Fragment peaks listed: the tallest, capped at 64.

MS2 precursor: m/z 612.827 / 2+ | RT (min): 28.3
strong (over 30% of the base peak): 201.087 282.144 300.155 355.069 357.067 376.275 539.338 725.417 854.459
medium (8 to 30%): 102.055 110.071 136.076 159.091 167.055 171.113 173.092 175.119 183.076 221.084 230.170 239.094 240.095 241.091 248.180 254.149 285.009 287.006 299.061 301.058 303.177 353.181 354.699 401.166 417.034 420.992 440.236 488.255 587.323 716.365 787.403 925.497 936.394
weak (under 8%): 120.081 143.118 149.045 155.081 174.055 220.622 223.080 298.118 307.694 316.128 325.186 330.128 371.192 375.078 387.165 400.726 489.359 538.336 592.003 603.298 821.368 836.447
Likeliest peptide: EAVAEWYK[TMT6plex]
Assignment confidence: 99%
Mods: a TMT 6/10/11-plex tag on K8
Matched intensity: 54%
Cleavages seen: 6 of 7
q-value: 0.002
From protein: Aminotransferase (DQK91_06245, A0A6P1ZI72)
Location: 78-85
Precursor neutral mass: 1223.639 Da
What each peak is:
| m/z | ion |
|---|---|
| 376.28 | y1 |
| 539.34 | y2 |
| 725.42 | y3 |
| 854.46 | y4 |
| 925.50 | y5 |
| 201.09 | b2 |
| 300.16 | b3 |
| 371.19 | b4 |
| 836.45 | y4-H2O |
| 183.08 | b2-H2O |
| 282.14 | b3-H2O |
| 353.18 | b4-H2O |
| 102.06 | a1 |
| 173.09 | a2 |
| 143.12 | internal AV-CO |
| 171.11 | internal AV |
| 298.12 | internal EW-H2O |
| 316.13 | internal EW |
| 387.17 | internal AEW |
| 136.08 | immonium Y |
| 159.09 | immonium W |
| 230.17 | cleaved tag |

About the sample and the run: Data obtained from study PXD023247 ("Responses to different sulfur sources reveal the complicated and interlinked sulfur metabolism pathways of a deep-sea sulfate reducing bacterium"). The sample was sourced from Oceanidesulfovibrio marinus. Sample conditions: run type: fraction series; strain: CS1; material: cells. Enzyme: trypsin. Fragmentation was carried out by HCD, with Q Exactive Plus as the instrument.